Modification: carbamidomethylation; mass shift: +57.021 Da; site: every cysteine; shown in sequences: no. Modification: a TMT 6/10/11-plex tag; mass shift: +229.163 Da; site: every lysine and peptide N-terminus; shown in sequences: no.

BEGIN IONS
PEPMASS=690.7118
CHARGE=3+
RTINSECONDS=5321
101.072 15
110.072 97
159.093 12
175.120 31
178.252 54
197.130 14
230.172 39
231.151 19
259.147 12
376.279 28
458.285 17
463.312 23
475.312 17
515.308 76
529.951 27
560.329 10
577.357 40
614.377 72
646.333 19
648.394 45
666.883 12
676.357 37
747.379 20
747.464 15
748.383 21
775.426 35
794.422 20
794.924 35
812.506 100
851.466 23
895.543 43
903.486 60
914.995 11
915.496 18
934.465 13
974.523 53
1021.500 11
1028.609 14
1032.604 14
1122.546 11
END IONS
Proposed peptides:
1. IDW(+31.99)VQAHM(+15.99)PVLNTLR [medium]
2. IDW(+31.99)VQAH(+15.99)MPVLNTLR [very low]
Identified fragments under the best match: 101.07 is imm Q, 110.07 is imm H, 159.09 is imm W, 175.12 is y1, 230.17 is tag ion, 458.29 is b2, 676.36 is b3, 775.43 is b4, 812.51 is y7, 895.54 is y8-CH4SO, 903.49 is b5, 974.52 is b6, 1032.60 is y9-CH4SO

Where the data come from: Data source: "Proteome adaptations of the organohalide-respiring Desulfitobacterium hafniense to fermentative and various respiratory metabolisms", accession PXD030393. Sample species: Desulfitobacterium hafniense DCB-2. The sample: strain: DCB-2; material: cells; extract: OFF-Gel peptide fraction; fraction: 09. The enzyme used for digestion was trypsin. Fragmentation: HCD; instrument: Orbitrap Fusion Lumos.